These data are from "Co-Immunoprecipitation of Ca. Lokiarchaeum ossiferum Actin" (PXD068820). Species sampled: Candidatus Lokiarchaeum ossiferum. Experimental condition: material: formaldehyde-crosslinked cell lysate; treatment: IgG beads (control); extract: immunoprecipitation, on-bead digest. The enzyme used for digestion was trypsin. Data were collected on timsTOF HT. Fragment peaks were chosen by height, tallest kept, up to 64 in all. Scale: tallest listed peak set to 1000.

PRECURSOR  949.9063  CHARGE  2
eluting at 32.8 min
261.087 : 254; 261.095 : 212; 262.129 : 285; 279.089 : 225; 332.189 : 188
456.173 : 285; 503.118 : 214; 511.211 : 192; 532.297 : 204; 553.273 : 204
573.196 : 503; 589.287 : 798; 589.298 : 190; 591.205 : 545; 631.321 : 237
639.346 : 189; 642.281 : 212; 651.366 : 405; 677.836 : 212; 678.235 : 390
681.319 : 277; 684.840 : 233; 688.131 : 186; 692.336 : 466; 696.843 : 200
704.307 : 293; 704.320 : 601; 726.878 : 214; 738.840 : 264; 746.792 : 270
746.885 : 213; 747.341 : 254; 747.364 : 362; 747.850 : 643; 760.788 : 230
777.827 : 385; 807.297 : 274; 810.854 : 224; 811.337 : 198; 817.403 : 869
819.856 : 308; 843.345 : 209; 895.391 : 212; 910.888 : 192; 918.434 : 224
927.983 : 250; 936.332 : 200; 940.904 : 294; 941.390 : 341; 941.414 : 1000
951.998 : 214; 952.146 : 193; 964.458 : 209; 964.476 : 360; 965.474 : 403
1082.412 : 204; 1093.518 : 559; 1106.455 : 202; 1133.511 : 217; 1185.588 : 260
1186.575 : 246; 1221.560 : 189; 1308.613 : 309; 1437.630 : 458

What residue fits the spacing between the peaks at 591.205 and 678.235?
The interval measures 87.030 and matches serine (S), residue mass 87.032.

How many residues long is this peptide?
16 residues long.

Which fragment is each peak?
{"332.19": "y3", "589.30": "y5", "704.32": "y6", "817.40": "y7", "964.48": "y8", "1093.52": "y9", "1221.56": "y10", "1308.61": "y11", "1437.63": "y12", "819.86": "y14²⁺", "261.09": "b2", "591.21": "b5", "678.24": "b6", "1082.41": "b9", "810.85": "y14-H2O²⁺", "811.34": "y14-NH3²⁺", "573.20": "b5-H2O", "940.90": "precursor-H2O²⁺", "941.39": "precursor-NH3²⁺", "965.47": "y8 iso1"}

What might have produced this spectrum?
MENSESQEFLDQEANK - 99%

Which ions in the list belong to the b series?
b2, b5, b6 and b9.

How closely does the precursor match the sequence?
Theoretical m/z 949.9073; mass error -1.0 ppm.

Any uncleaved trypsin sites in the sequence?
None.